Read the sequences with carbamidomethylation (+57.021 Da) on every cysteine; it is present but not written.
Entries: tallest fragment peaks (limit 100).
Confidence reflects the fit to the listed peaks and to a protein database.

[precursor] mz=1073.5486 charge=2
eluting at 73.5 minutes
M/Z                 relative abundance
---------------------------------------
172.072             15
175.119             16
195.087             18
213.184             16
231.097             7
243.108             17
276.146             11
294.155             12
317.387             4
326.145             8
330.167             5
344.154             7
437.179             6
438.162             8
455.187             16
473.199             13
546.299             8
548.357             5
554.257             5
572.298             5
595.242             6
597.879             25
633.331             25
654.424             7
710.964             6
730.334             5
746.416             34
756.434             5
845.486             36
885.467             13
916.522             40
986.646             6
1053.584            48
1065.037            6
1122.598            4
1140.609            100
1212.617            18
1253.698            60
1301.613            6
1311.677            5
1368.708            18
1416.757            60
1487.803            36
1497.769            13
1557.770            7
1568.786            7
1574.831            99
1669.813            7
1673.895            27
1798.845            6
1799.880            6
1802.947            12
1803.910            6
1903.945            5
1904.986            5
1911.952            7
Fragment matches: 172.072 b2 | 175.119 y1 | 231.097 int TE | 243.108 b3 | 326.145 b4-H2O | 330.167 int TEV | 344.154 b4 | 455.187 b5-H2O | 473.199 b5 | 546.299 y6 | 554.257 b6-H2O | 633.331 y7 | 730.334 b8 | 746.416 y8 | 845.486 y9 | 916.522 y10 | 1053.584 y11 | 1065.037 parent-NH3 2+ | 1122.598 y12-H2O | 1140.609 y12 | 1253.698 y13 | 1301.613 b13 | 1416.757 y14 | 1487.803 y15 | 1574.831 y16 | 1673.895 y17 | 1802.947 y18
Best hit: NGATEVSAYISHAVLSGGAVSR
Confidence: 99%
Next best: none found
Precursor error: +0.6 ppm | Intensity explained: 73% | Bonds covered: 16 of 21 | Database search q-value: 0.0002 | Measured neutral mass: 2145.083 Da | Residues the ladder does not order: N1-G2, G17-S21

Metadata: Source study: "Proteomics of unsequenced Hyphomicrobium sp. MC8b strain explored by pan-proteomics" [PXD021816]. Sampled organism(s): Hyphomicrobium sp. MC8b. Differential label-free shotgun proteomics of the unsequenced dichloromethane-degrading bacterium Hyphomicrobium sp. MC8b grown with dichloromethane or methanol as sole carbon source (five biological replicates each in the study), searched against a pan-proteome database of 13 Hyphomicrobium genomes. The aim was to identify proteins needed for dichloromethane degradation, notably the DcmA dehalogenase. Experimental condition: strain: MC8b; material: cells; medium: mineral minimal medium; time: exponential phase; genome: PRJEB40967. The protease used was trypsin. Source instrument: Q Exactive HF.